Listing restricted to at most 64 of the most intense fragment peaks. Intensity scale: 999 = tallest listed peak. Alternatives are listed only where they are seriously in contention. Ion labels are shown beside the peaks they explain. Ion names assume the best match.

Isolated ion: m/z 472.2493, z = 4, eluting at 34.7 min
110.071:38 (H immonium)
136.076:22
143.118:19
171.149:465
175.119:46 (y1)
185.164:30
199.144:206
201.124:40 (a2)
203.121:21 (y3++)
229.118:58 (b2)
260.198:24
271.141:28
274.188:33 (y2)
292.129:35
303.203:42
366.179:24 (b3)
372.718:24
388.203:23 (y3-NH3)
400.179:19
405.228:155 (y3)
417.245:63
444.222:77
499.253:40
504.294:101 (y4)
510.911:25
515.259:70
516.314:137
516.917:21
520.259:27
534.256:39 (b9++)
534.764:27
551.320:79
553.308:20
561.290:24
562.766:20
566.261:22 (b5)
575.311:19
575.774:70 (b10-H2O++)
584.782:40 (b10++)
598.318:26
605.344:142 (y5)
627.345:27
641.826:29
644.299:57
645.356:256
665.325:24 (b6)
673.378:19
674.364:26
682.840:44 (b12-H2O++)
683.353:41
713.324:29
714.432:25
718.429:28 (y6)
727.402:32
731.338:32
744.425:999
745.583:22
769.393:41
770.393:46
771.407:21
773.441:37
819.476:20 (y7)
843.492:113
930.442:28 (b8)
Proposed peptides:
  LDHEAVHQHTLTVMVR [99%]
Bonds covered: 12 of 15
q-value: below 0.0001
From protein: Protocadherin Fat 1 (FAT1, Q14517)
Species: Homo sapiens
Stretches of unproven order: L1-D2, E4-A5, H7-Q8
Likely also present: SRAEAESMYQIK [z=3] - 260.198 y2; 444.222 b4; 515.259 b5; 551.320 y4; 644.299 b6; 731.338 b7; 769.393 y6

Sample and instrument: Sample organism: Homo sapiens. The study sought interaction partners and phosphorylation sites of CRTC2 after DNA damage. Experimental condition: strain: HCCLM3; material: cells; treatment: ionizing irradiation; extract: CRTC2 pull-down, tryptic digest. enzyme=trypsin. Setup: Orbitrap Eclipse, HCD.